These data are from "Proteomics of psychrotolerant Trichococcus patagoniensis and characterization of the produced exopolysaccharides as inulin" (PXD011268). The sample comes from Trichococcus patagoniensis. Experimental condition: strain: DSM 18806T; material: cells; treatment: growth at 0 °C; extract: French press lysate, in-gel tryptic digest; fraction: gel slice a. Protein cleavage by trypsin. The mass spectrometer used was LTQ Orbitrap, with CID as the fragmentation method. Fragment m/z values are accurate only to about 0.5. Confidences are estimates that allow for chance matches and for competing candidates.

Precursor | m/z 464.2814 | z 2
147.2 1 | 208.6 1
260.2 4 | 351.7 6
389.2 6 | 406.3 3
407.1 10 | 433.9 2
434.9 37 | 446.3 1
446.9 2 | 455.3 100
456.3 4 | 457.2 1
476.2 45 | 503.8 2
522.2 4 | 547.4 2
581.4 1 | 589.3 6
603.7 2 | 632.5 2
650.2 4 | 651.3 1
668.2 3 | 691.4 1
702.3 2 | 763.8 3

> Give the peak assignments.
260.2 is y2 +LK, 389.2 is y3 +E, 476.2 is y4 +S, 589.3 is y5 +I, 702.3 is y6 +L, 351.7 is y6^2+, 668.2 is b6, 522.2 is b5-17, 650.2 is b6-18, 455.3 is parent-18^2+

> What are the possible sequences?
QPLISELK
Estimated confidence: very strong

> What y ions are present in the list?
y2, y3, y4, y5 and y6.